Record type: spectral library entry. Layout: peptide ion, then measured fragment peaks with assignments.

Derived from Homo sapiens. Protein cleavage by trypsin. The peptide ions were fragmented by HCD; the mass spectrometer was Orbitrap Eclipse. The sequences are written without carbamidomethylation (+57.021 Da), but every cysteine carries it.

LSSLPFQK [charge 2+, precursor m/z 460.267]
125.1073 : 4.81
128.1073 : 2.76
129.1023 : 3.26 y(1)-H2O
130.0863 : 2.79 y(1)-NH3
147.1128 : 3.45 y(1)
155.1178 : 11.16
173.1094 : 2.56
173.1283 : 43.12 a(2)
183.1126 : 7.95 b(2)-H2O
201.1236 : 24.08 b(2)
217.1338 : 5.19 internal PF-CO
239.1504 : 1.63
240.1352 : 3.29
245.1292 : 8.55 internal PF
252.1343 : 6.04
257.1603 : 8.54 y(2)-H2O
258.1445 : 12.67 y(2)-NH3
260.1500 : 4.37 y(4)²⁺
262.1562 : 4.98
270.1449 : 19.18 b(3)-H2O
275.1717 : 15.60 y(2)
276.1349 : 2.09 internal FQ
288.1567 : 4.49 b(3)
298.1790 : 2.00 internal SLP
345.1908 : 1.84
373.1873 : 25.15 internal PFQ
373.2423 : 1.60
374.1844 : 3.88
391.1963 : 3.52
422.2402 : 6.68 y(3)
501.2807 : 4.18 y(4)-H2O
502.2652 : 6.10 y(4)-NH3
519.2922 : 100.00 y(4)
632.3752 : 9.30 y(5)
719.4086 : 27.47 y(6)
753.3944 : 2.44
770.4185 : 2.73
788.4269 : 4.09 y(7)-H2O
806.4390 : 44.58 y(7)
816.4217 : 1.96
Posterior probability: 99%